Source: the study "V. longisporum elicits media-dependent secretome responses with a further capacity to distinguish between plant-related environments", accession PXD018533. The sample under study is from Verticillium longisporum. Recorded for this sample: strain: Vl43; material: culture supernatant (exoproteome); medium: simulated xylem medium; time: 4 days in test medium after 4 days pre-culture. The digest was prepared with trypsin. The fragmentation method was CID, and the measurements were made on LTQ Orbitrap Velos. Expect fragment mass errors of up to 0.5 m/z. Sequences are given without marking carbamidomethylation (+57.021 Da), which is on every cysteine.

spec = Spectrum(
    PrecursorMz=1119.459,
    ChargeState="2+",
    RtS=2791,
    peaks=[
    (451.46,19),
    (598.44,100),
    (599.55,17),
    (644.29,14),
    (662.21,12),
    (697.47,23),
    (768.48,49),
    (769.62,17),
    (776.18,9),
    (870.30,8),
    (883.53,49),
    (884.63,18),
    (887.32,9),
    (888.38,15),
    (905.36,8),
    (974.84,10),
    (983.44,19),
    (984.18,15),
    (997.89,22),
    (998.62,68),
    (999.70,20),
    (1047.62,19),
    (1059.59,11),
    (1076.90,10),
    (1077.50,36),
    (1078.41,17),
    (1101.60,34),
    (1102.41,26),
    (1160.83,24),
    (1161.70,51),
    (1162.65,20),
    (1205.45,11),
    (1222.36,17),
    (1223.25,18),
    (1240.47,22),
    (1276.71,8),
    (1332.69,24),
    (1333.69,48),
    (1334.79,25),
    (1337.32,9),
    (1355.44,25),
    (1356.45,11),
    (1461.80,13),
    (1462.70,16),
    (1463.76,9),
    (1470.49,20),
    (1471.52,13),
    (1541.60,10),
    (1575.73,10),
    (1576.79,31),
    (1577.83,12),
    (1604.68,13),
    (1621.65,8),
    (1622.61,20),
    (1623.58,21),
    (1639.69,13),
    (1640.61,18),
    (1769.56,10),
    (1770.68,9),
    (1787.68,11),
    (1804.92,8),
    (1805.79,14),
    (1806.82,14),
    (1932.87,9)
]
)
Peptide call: GSGACGGDNEGDYN(+0.98)DAVFYLR
ID confidence: 99%
Molecular formula: C93H132N26O37S
Monoisotopic mass: 2236.8967 Da
Share of listed intensity explained: 74%
Bonds covered: 14 of 20
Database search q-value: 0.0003
Neutral mass: 2236.903 Da
Annotated peaks: 598.44 is y(4) | 998.62 is y(8) | 1161.70 is y(9) | 768.48 is y(6) | 883.53 is y(7) | 1333.69 is y(11) | 1077.50 is b(12) | 1576.79 is y(13) | 1334.79 is y(11) M+1 | 1355.44 is b(14) | 697.47 is y(5) | 1240.47 is b(13) | 1623.58 is b(17)-NH3 | 1162.65 is y(9) M+1 | 1622.61 is b(17)-H2O | 1470.49 is b(15) | 999.70 is y(8) M+1 | 983.44 is y(17)^2+ | 451.46 is y(3) | 1047.62 is y(19)^2+ | 884.63 is y(7) M+1 | 1640.61 is b(17) | 1078.41 is b(12) M+1 | 769.62 is y(6) M+1 | 599.55 is y(4) M+1 | 1462.70 is y(12) | 888.38 is b(10)-NH3 | 1805.79 is y(16) | 1806.82 is y(16) M+1 | 644.29 is b(8)-H2O | 1471.52 is b(15) M+1 | 662.21 is b(8) | 1577.83 is y(13) M+1 | 1787.68 is b(18) | 1356.45 is b(14) M+1 | 1541.60 is b(16) | 1932.87 is b(19)-H2O | 1463.76 is y(12) M+1 | 887.32 is b(10)-H2O | 1276.71 is y(10) | 905.36 is b(10)